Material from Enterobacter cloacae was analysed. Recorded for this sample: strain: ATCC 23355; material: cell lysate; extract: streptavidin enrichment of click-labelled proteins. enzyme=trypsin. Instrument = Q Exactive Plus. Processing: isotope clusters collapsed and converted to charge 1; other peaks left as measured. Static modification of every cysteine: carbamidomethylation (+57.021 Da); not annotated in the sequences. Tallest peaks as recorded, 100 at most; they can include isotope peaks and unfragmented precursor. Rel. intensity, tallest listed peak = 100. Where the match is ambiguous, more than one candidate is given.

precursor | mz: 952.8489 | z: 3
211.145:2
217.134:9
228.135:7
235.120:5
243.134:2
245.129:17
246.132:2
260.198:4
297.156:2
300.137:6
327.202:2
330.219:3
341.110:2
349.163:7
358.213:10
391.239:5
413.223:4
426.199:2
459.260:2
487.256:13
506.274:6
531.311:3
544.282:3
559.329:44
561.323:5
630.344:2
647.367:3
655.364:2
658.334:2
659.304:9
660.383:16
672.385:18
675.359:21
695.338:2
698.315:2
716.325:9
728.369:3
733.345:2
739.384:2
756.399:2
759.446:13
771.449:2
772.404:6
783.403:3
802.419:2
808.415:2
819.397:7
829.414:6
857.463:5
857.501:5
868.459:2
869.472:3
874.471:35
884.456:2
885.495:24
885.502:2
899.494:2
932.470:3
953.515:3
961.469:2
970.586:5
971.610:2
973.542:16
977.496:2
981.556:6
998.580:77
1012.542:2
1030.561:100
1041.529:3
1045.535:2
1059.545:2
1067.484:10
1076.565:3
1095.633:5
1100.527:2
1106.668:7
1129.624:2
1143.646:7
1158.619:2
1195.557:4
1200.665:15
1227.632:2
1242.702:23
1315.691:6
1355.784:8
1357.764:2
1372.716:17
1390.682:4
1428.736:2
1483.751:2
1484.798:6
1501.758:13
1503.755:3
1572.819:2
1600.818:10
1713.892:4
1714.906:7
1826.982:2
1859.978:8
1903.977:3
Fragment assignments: 260.20 -> y2 +LK | 391.24 -> y3 +M | 559.33 -> y5 +PA | 759.45 -> y7 +VT | 874.47 -> y8 +D | 973.54 -> y9 +V | 1030.56 -> y10 +G | 1143.65 -> y11 +I | 1200.67 -> y12 +G | 1315.69 -> y13 +D | 1372.72 -> y14 +G | 1501.76 -> y15 +E | 228.14 -> b2 +IN | 327.20 -> b3 +V | 675.36 -> b6 +PHN | 885.50 -> b8 +PI | 998.58 -> b9 +I | 1095.63 -> b10 +P | 1242.70 -> b11 +F | 1355.78 -> b12 +I | 1713.89 -> b16 | 1826.98 -> b17 +I | 1012.54 -> y10-H2O | 1483.75 -> y15-H2O | 658.33 -> b6-NH3 | 981.56 -> b9-NH3 | 647.37 -> a6 | 857.50 -> a8 | 970.59 -> a9 | 211.15 -> int. PI | 217.13 -> int. PF-CO | 235.12 -> int. PH | 243.13 -> int. IE | 245.13 -> int. PF | 300.14 -> int. PAM | 349.16 -> int. PHN | 358.21 -> int. IPF | 413.22 -> int. PAML | 487.26 -> int. PFIE | 544.28 -> int. PFIEG | 659.30 -> int. PFIEGD | 672.39 -> int. PHNPII | 246.13 -> int. PF M+1 | 1714.91 -> b16 M+1
Peptide matches:
1. INVPHNPIIPFIEGDGIGVDVTPAMLK, probability 0.99
Elemental formula: C131H210N32O37S
Precursor error: -0.2 ppm
Share of listed intensity explained: 74%
Bond coverage: 19 of 26
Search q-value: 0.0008
Neutral mass: 2855.525 Da
Order taken from the database: I1-N2, P4-N6, P7-I8, V21-T22, P23-A24, L26-K27